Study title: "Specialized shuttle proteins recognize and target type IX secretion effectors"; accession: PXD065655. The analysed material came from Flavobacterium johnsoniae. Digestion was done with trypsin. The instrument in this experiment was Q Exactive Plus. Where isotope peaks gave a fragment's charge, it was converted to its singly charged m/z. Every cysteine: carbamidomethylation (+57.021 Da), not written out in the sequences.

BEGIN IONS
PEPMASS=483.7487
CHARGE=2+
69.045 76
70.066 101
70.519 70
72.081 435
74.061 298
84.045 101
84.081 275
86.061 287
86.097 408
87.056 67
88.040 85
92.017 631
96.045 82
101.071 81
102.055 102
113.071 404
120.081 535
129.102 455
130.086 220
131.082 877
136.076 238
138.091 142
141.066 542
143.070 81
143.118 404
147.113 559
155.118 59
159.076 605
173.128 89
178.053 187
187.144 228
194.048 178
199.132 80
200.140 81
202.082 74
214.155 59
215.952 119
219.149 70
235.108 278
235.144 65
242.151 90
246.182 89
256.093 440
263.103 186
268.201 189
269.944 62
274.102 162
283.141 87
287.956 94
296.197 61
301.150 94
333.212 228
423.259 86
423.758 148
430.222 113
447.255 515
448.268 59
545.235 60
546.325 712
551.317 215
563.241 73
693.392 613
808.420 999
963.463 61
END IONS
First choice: GTDFVNSVK, probability 99%
Modified residues: none; Formula: C42H67N11O15; Theoretical neutral mass: 965.4818 Da; Precursor mass error: +1.1 ppm; Explained intensity: 62%; Observed mass: 965.483 Da; Residues whose order the peaks leave open: G1-T2
Assignments: {"y7": 808.420, "a2": 131.082, "y5": 546.325, "y6": 693.392, "b2": 159.076, "y1": 147.113, "b2-H2O": 141.066, "imm F": 120.081, "y4": 447.255, "y1-H2O": 129.102, "b3-H2O": 256.093, "imm V": 72.081, "imm T": 74.061, "int. DF-CO": 235.108, "imm K-NH3": 84.081, "y3": 333.212, "y1-NH3": 130.086, "int. DF": 263.103, "b3": 274.102, "int. VNS": 301.150, "y2": 246.182, "int. VNS-H2O": 283.141, "imm D": 88.040, "int. NS": 202.082, "imm N": 87.056}